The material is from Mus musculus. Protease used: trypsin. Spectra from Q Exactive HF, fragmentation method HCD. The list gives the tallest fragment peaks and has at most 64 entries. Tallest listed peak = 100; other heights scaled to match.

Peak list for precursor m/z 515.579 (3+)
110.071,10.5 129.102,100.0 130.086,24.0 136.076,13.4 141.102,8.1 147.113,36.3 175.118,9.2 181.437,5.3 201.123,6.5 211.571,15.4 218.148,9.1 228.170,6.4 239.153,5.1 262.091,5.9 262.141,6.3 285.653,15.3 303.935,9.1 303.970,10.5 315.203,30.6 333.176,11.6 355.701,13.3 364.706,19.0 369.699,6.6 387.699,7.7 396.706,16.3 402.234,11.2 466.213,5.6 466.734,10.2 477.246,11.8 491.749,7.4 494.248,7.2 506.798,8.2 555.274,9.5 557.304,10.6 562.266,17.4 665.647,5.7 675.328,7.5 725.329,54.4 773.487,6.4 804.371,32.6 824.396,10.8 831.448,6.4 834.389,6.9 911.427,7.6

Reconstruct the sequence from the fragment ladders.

Since the precursor at m/z 515.579 has charge 3+, its neutral mass is 1543.715 Da.

From the C-terminus, the y series, with water plus one proton (19.018) as its origin:
y1 147.113: +128.095 = K
y2 218.148: +71.035 = A
y3 315.203: +97.055 = P
y4 402.234: +87.031 = S
y5 562.266: +160.032 = C(+57.02)
y6 725.329: +163.063 = Y
y7 824.396: +99.067 = V
y8 911.427: +87.031 = S
Last y -> MH+ (whole peptide): 633.30 = an unassigned stretch

From these steps alone: <633.30>SVYC[+57.0215]SPAK.

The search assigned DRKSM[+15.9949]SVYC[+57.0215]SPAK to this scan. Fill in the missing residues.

DRKSM[+15.9949] weighs 633.290, for the gap of 633.30.
Total: 1543.712 Da calculated, 1543.715 Da from the precursor.

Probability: 99%
What each peak is: y1 = 147.113 | y2 = 218.148 | y3 = 315.203 | y4 = 402.234 | y5 = 562.266 | y6 = 725.329 | y7 = 824.396 | y8 = 911.427 | y1-H2O = 129.102 | y1-NH3 = 130.086 | y2-NH3 = 201.123 | prec-CH4SO+++ = 494.248 | imm(Y) = 136.076